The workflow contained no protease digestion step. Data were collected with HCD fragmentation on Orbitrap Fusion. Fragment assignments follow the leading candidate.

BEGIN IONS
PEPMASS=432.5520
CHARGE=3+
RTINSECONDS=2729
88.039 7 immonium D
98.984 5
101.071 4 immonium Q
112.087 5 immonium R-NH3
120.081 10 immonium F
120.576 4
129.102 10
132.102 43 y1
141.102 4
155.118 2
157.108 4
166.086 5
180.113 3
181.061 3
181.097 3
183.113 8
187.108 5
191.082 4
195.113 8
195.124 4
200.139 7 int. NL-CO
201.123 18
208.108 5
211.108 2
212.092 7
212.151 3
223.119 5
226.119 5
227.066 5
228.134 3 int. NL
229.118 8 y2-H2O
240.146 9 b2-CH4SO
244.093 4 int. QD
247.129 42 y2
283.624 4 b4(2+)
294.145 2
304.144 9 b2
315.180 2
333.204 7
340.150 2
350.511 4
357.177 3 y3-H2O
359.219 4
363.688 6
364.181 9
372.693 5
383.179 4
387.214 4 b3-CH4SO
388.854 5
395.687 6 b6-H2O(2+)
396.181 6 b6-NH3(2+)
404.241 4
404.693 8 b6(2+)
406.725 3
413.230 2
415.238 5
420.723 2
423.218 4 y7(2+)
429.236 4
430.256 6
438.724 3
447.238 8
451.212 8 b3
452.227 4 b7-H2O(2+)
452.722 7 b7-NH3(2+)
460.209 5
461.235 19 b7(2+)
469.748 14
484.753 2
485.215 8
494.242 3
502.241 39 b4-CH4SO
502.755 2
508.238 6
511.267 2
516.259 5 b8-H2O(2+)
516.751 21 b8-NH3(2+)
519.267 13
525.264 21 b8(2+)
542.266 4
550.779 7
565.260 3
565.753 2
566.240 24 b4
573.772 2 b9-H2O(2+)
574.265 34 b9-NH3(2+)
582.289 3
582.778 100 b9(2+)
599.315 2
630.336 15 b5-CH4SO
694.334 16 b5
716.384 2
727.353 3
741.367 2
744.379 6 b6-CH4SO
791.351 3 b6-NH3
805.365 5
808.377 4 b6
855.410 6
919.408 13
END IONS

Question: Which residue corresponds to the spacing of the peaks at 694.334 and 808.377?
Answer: The residue mass of asparagine (N) is 114.043, which matches the gap of 114.043.

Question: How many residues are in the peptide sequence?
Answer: Its length is 10 residues.

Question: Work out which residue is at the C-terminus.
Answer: Leucine or isoleucine, written L/I.

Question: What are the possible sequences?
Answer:
- RM[+15.9949]FDKNLQDL - almost certain